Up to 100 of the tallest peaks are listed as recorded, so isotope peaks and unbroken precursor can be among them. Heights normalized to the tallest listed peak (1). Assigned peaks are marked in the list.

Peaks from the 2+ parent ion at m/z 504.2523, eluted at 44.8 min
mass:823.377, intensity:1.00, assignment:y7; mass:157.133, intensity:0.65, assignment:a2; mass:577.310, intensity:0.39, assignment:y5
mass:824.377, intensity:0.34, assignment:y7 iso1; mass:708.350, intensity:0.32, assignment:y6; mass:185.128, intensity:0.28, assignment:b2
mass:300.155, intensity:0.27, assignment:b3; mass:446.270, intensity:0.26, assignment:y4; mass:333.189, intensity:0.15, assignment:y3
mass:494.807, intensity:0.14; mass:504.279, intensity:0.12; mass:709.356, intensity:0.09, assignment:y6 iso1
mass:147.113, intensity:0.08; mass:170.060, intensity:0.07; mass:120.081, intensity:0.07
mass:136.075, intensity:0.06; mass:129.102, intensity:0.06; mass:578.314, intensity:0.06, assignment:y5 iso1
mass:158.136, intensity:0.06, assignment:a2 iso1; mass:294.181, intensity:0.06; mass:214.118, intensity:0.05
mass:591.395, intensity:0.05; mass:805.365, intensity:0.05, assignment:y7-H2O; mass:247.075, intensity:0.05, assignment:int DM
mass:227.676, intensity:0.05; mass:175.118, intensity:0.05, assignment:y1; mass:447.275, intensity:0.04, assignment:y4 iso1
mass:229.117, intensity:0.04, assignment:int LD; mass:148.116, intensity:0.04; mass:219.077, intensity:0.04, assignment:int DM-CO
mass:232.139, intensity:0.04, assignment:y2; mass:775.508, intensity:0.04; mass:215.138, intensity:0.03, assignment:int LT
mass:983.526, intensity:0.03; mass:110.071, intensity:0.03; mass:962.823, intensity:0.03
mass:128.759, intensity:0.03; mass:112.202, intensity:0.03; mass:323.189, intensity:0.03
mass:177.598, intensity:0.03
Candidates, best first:
1. ALDMMLTGR	very high
Mods: none
Elemental formula: C41H74N12O13S2
Theoretical neutral mass: 1006.4940 Da
Precursor error: -3.9 ppm
Explained intensity: 79%
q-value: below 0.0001
Protein's organism: Homo sapiens
Termini: one end was not made by the enzyme
Order taken from the database: A1-L2

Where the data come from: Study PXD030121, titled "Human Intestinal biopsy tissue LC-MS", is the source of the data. Material from Homo sapiens was analysed. The sample: material: colon biopsy tissue; clinical group: severe ulcerative colitis; treatment: none (no infliximab history). The proteins were cleaved with trypsin. Setup: Orbitrap Exploris 480, HCD.